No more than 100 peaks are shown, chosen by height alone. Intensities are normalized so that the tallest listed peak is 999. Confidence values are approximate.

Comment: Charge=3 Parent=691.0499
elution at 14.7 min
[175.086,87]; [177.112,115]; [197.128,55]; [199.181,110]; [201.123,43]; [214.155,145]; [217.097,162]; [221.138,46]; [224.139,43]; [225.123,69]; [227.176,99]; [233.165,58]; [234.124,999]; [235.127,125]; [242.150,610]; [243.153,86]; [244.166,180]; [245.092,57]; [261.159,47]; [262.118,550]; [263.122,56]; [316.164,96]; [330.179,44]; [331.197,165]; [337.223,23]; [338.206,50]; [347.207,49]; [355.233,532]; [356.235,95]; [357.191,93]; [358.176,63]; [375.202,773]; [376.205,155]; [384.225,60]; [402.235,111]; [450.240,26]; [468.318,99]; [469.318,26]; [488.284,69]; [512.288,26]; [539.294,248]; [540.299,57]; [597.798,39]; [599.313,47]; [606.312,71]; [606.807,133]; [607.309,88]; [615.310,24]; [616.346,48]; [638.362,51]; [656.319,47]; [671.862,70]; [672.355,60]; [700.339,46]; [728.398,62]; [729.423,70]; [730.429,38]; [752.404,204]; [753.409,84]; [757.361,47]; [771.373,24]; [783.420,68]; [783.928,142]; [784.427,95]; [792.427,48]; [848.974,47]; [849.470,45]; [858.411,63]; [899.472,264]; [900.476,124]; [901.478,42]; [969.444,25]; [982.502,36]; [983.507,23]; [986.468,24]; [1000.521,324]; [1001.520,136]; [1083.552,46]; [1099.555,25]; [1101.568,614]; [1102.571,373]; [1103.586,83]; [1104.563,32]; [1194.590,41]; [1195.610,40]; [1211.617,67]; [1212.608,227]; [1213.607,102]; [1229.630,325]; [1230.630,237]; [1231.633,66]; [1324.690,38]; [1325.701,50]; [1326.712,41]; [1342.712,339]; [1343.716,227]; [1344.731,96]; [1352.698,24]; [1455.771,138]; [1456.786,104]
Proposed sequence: NFLLQILQTQFNAHASPK at M+1
Est. probability: 0.75
Also possible: NFLLQILQTQFN[Deamidated]AHASPK - 0.05; NFLLQILQ[Deamidated]TQFNAHASPK - 0.05
The extra dalton could be deamidation or an isotope peak.
Precursor neutral mass: 2070.128 Da (M+1 peak)
Peak assignments, assuming the first: a2 at 234.124, a2 13C at 235.127, y2 at 244.166, b2-NH3 at 245.092, b2 at 262.118, b2 13C at 263.122, y3 at 331.197, a3 at 347.207, int. LLQ at 355.233, int. LLQ 13C at 356.235, b3-H2O at 357.191, b3-NH3 at 358.176, b3 at 375.202, b3 13C at 376.205, y4-H2O at 384.225, y4 at 402.235, int. LLQI at 468.318, int. LLQI 13C at 469.318, b4 at 488.284, y5 at 539.294, y5 13C at 540.299, b5-NH3 at 599.313, b5 at 616.346, b6 at 729.423, b6 13C at 730.429

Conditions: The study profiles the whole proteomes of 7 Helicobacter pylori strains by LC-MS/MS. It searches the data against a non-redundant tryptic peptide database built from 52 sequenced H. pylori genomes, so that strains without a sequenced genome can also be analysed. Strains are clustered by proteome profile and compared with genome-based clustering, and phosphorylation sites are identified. Conditions of this sample: organism: Helicobacter pylori. Protease used: trypsin.